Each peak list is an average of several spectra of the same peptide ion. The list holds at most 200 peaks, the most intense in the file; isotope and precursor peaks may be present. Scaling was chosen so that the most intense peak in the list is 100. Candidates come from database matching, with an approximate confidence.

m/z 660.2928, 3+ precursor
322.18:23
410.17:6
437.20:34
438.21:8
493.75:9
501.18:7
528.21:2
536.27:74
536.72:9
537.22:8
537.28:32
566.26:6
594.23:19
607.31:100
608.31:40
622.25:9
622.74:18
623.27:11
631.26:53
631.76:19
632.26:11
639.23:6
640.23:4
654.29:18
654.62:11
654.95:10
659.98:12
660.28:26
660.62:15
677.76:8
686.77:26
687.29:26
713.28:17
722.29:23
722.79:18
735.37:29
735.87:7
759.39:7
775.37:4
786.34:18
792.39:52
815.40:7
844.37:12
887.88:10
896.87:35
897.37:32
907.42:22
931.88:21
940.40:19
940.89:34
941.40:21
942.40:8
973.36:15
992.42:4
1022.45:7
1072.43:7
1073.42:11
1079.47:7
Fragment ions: 322.18 = y2, 437.20 = y3, 536.27 = y4, 607.31 = y5, 735.37 = y6, 792.39 = y7, 907.42 = y8, 1022.45 = y9, 1079.47 = y10, 896.87 = y19(2+), 940.40 = y20(2+), 566.26 = b7, 623.27 = b8, 786.34 = b9, 1072.43 = b13, 536.72 = b13(2+), 594.23 = b14(2+), 622.74 = b15(2+), 686.77 = b16(2+), 722.29 = b17(2+), 775.37 = y7-17, 887.88 = y19-18(2+), 931.88 = y20-17(2+), 677.76 = b16-18(2+), 713.28 = b17-18(2+), 654.29 = precursor-18(3+), 654.62 = precursor-17(3+), 660.28 = precursor(3+), 537.22 = b13(2+)+i, 537.28 = y4+i, 608.31 = y5+i, 654.95 = precursor-17(3+)+i, 660.62 = precursor(3+)+i, 687.29 = b16(2+)+i, 722.79 = b17(2+)+i, 897.37 = y19(2+)+i, 940.89 = y20(2+)+i, 941.40 = y20(2+)+2i
Best hit: VSGAGHGGYGGGDDGQAVDFR (high)
Modifications: none
Calculated mass: 1977.8565 Da
Order not shown by the fragments: G3-G7, F20-R21

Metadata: Sample organism: Zea mays. Ion dissociation was performed by CID.